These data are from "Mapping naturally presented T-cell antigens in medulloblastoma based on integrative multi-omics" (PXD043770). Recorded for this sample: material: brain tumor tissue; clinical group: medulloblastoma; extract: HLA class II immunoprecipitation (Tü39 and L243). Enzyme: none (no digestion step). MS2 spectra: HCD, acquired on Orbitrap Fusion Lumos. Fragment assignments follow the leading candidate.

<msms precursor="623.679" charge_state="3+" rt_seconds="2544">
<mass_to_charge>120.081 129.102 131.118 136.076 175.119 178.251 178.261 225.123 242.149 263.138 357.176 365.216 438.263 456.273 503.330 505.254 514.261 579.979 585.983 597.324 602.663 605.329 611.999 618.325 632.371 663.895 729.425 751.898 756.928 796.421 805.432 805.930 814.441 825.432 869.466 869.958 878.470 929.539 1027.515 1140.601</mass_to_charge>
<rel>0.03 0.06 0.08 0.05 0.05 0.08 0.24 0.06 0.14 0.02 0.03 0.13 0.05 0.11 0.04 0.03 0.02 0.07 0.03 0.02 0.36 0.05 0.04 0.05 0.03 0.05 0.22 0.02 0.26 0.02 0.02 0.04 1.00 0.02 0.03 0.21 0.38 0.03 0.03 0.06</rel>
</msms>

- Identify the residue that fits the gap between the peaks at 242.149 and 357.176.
  Here the gap is 115.027, a match for aspartate (D) with its residue mass of 115.027.

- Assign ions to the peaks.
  [(175.119, "y1 +R"), (503.330, "y4 +SLK"), (632.371, "y5 +E"), (729.425, "y6 +P"), (365.216, "y6++"), (929.539, "y8 +SL"), (663.895, "y11++ +QRI"), (756.928, "y13++ +GE"), (814.441, "y14++ +D"), (878.470, "y15++ +Q"), (585.983, "y15+++"), (242.149, "b2 +IQ"), (357.176, "b3 +D"), (1027.515, "b9"), (514.261, "b9++"), (1140.601, "b10 +L"), (456.273, "y8-H2O++"), (805.432, "y14-H2O++"), (805.930, "y14-NH3++"), (869.466, "y15-H2O++"), (869.958, "y15-NH3++"), (225.123, "b2-NH3"), (505.254, "b9-H2O++")]

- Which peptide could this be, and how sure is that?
  IQDGEQRISLPESLKR
Confidence in the match: 0.99